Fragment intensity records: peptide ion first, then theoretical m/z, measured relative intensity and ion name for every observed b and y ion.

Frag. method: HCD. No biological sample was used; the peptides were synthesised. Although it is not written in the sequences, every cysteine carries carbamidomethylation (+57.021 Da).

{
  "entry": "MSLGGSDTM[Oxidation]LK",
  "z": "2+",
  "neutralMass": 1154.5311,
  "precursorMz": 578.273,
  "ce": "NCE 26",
  "msms": [[147.113, 5, "y1+"], [219.080, 34, "b2+"], [260.197, 4, "y2+"], [332.164, 6, "b3+"], [384.184, 1, "y7++"], [389.185, 4, "b4+"], [407.232, 1, "y3+"], [469.237, 35, "y9++"], [508.280, 7, "y4+"], [512.753, 7, "y10++"], [623.307, 5, "y5+"], [710.339, 9, "y6+"], [767.360, 30, "y7+"], [824.382, 100, "y8+"], [937.466, 36, "y9+"], [1024.498, 25, "y10+"]]
}

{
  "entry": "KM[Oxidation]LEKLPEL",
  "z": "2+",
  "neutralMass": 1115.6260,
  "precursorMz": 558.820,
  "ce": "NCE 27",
  "msms": [[132.102, 3, "y1+"], [261.145, 2, "y2+"], [276.138, 9, "b2+"], [358.197, 100, "y3+"], [389.222, 4, "b3+"], [428.752, 16, "b7++"], [471.281, 12, "y4+"], [493.273, 76, "b8++"], [494.773, 3, "y8++"], [518.264, 4, "b4+"], [599.376, 7, "y5+"], [646.359, 11, "b5+"], [728.419, 8, "y6+"], [759.443, 63, "b6+"], [841.503, 23, "y7+"], [856.496, 1, "b7+"], [985.539, 2, "b8+"], [988.538, 31, "y8+"]]
}

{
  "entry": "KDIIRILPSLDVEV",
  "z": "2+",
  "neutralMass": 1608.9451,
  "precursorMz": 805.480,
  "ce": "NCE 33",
  "msms": [[118.086, 3, "y1+"], [244.129, 3, "b2+"], [247.129, 8, "y2+"], [346.197, 3, "y3+"], [357.213, 3, "b3+"], [426.787, 3, "b7++"], [470.297, 1, "b4+"], [475.313, 3, "b8++"], [518.829, 6, "b9++"], [575.371, 7, "b10++"], [626.398, 8, "b5+"], [632.885, 100, "b11++"], [682.419, 27, "b12++"], [739.482, 6, "b6+"], [746.940, 18, "b13++"], [758.393, 11, "y7+"], [852.567, 42, "b7+"], [871.477, 1, "y8+"], [949.619, 2, "b8+"], [1036.651, 4, "b9+"], [1149.735, 5, "b10+"], [1264.762, 27, "b11+"], [1363.831, 6, "b12+"]]
}

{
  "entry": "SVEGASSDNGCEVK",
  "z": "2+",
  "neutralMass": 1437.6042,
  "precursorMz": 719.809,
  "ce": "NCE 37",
  "msms": [[147.113, 22, "y1+"], [187.108, 100, "b2+"], [246.181, 22, "y2+"], [316.150, 8, "b3+"], [373.172, 8, "b4+"], [375.224, 12, "y3+"], [444.209, 1, "b5+"], [535.254, 22, "y4+"], [592.276, 42, "y5+"], [706.319, 60, "y6+"], [821.346, 36, "y7+"], [908.378, 55, "y8+"], [995.410, 82, "y9+"], [1066.447, 19, "y10+"], [1123.468, 53, "y11+"], [1252.511, 24, "y12+"]]
}

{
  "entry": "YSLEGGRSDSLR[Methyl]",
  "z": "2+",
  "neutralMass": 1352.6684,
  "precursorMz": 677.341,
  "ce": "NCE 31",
  "msms": [[189.135, 63, "y1+"], [251.103, 21, "b2+"], [302.219, 5, "y2+"], [364.187, 3, "b3+"], [389.251, 92, "y3+"], [431.230, 86, "y8++"], [493.229, 6, "b4+"], [495.752, 5, "y9++"], [504.278, 3, "y4+"], [552.294, 7, "y10++"], [591.310, 15, "y5+"], [595.810, 5, "y11++"], [763.373, 6, "b7+"], [965.432, 100, "b9+"], [1052.464, 13, "b10+"], [1165.548, 36, "b11+"]]
}

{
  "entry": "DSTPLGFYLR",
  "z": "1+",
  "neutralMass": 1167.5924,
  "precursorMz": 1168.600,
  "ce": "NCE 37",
  "msms": [[175.119, 82, "y1+"], [288.203, 17, "y2+"], [304.114, 9, "b3+"], [451.266, 12, "y3+"], [598.335, 7, "y4+"], [655.356, 9, "y5+"], [718.341, 8, "b7+"], [865.493, 29, "y7+"], [966.541, 6, "y8+"], [1053.573, 100, "y9+"]]
}

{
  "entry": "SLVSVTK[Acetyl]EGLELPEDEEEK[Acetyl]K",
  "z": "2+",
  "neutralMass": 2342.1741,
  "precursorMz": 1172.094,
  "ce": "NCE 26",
  "msms": [[147.113, 2, "y1+"], [201.123, 10, "b2+"], [300.192, 4, "b3+"], [317.218, 10, "y2+"], [387.224, 7, "b4+"], [446.261, 8, "y3+"], [575.304, 6, "y4+"], [704.346, 9, "y5+"], [819.373, 7, "y6+"], [886.488, 7, "b8+"], [943.509, 6, "b9+"], [1045.468, 100, "y8+"], [1056.594, 2, "b10+"], [1158.552, 32, "y9+"], [1185.636, 8, "b11+"], [1287.595, 20, "y10+"], [1298.720, 3, "b12+"], [1400.679, 3, "y11+"], [1457.701, 32, "y12+"], [1586.743, 13, "y13+"], [1756.849, 3, "y14+"], [1857.896, 3, "y15+"]]
}

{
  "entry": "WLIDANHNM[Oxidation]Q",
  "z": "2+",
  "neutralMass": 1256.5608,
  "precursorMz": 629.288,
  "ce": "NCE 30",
  "msms": [[147.076, 53, "y1+"], [294.112, 4, "y2+"], [300.171, 88, "b2+"], [330.132, 4, "y5++"], [408.155, 10, "y3+"], [413.255, 5, "b3+"], [479.706, 4, "y8++"], [528.282, 5, "b4+"], [545.214, 16, "y4+"], [556.253, 4, "b9++"], [599.319, 2, "b5+"], [659.257, 13, "y5+"], [730.294, 21, "y6+"], [845.321, 55, "y7+"], [850.421, 3, "b7+"], [958.405, 100, "y8+"], [964.464, 8, "b8+"], [1071.489, 21, "y9+"]]
}